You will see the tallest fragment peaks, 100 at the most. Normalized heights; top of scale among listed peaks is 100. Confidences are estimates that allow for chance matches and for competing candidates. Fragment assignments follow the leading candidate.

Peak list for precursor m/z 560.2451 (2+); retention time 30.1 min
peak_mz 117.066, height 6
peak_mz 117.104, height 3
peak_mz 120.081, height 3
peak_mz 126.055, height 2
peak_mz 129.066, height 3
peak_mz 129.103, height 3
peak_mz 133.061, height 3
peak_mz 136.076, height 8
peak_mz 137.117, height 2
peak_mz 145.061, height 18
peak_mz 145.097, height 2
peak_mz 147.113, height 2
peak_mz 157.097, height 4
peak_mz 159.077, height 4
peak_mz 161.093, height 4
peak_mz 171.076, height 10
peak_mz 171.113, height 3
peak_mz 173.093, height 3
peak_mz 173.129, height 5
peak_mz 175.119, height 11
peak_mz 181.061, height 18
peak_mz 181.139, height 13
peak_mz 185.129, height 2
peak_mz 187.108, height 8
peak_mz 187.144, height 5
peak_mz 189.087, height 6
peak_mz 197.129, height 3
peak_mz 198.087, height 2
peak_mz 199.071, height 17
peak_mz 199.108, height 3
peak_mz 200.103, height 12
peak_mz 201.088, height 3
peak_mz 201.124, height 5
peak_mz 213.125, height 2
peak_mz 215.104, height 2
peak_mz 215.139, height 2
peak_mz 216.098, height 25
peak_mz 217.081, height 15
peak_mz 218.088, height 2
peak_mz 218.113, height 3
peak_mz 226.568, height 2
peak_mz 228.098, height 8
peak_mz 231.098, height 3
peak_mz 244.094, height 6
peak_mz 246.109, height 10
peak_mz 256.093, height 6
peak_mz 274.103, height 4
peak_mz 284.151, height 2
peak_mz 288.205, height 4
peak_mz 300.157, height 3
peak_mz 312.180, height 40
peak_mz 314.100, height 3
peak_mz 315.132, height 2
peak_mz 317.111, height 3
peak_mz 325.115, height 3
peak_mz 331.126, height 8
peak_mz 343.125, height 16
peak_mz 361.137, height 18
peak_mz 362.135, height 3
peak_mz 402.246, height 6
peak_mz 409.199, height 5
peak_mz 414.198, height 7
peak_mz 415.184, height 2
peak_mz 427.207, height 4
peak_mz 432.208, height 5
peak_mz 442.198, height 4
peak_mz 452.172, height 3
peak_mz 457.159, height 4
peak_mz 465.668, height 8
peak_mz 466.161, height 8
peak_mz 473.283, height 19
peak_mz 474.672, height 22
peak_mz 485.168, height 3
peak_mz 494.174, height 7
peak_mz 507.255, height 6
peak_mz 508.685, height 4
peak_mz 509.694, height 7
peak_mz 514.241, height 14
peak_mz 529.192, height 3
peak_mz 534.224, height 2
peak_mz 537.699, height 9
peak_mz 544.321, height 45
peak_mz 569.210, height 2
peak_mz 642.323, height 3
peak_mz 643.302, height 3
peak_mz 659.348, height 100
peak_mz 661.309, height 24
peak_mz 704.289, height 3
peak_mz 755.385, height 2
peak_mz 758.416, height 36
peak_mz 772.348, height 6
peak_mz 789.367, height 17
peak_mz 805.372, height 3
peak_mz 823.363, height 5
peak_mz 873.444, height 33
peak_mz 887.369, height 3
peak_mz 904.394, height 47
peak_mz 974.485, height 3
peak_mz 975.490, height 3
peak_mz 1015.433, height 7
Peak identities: 181.139: y1 | 312.180: y2 | 427.207: y3 | 514.241: y4 | 661.309: y5 | 789.367: y6 | 904.394: y7 | 216.098: b2 | 331.126: b3 | 409.199: y3-H2O | 643.302: y5-H2O | 772.348: y6-NH3 | 887.369: y7-NH3 | 1015.433: y8-NH3 | 198.087: b2-H2O | 199.071: b2-NH3 | 314.100: b3-NH3 | 120.081: F immonium
Call: SQDQFSDMR(+6.02) [0.99]
Mods: a heavy SILAC label on R9
Chemical formula: C38[13C]6H68N14O18S
Mass error: -0.1 ppm
Protein match: LIM domain only protein 7 (LMO7, Q8WWI1)
Position in protein: 1034-1042
Stretches of unproven order: S1-Q2

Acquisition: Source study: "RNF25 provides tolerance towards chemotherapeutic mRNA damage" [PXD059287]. The material is from Homo sapiens. Sample conditions: strain: HAP1; material: cells; dose: 5 µM; time: 4 hours; extract: diGly (ubiquitin remnant) peptide enrichment. The peptides result from digestion with trypsin. Spectra were recorded on Q Exactive Plus using HCD fragmentation.